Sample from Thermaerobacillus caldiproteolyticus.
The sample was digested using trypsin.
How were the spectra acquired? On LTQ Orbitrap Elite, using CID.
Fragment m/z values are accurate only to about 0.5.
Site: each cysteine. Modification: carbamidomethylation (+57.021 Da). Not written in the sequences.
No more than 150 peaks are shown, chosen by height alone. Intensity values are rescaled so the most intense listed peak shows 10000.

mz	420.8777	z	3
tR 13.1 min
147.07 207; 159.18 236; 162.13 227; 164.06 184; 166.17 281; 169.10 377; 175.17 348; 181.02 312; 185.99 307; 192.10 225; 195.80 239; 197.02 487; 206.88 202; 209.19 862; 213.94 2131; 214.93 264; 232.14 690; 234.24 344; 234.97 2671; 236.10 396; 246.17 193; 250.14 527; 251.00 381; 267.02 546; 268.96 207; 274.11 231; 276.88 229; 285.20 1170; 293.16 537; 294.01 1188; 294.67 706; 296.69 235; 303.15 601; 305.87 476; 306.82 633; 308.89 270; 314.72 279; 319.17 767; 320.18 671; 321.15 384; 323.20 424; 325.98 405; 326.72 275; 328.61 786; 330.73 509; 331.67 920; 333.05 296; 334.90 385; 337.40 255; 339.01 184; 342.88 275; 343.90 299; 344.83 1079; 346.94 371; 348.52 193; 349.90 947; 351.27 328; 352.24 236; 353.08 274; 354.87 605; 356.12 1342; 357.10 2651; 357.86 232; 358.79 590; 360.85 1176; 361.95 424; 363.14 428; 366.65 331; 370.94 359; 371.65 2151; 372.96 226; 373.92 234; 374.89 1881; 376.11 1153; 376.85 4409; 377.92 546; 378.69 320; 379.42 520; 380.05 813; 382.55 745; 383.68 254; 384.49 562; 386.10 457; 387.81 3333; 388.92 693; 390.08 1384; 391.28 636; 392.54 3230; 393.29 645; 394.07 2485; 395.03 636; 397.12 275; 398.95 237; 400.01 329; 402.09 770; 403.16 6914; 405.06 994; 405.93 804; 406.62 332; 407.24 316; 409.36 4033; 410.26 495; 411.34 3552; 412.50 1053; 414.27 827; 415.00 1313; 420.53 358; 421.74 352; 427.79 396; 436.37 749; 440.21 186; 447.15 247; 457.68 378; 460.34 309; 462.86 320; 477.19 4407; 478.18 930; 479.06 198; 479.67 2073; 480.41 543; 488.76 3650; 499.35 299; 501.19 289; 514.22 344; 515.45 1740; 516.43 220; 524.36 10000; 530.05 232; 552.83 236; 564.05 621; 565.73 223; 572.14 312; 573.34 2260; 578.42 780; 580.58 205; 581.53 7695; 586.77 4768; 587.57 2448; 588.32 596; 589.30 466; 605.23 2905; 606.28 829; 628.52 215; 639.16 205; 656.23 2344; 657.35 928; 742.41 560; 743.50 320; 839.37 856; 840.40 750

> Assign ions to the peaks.
232.14 -> y2 | 319.17 -> y3 | 390.08 -> y4 | 477.19 -> y5 | 605.23 -> y6 | 371.65 -> y7++ | 839.37 -> y8 | 488.76 -> y9++ | 524.36 -> y10++ | 581.53 -> y11++ | 387.81 -> y11+++ | 213.94 -> b2 | 656.23 -> b6 | 392.54 -> b7++ | 479.67 -> y9-H2O++ | 405.06 -> b4-NH3 | 285.20 -> b3 or b8-H2O+++ | 515.45 -> b10++ or y10-H2O++ | 415.00 -> parent-H2O+++ | 478.18 -> y5 M+1 | 606.28 -> y6 M+1 | 657.35 -> b6 M+1

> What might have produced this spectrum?
VNAHPHQSASGR, 99%

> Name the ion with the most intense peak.
Peak at m/z 524.36, assigned y10++: the last 10 residues (AHPHQSASGR), charge 2+.

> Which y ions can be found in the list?
y2, y3, y4, y5, y6, y7, y8, y9, y10 and y11.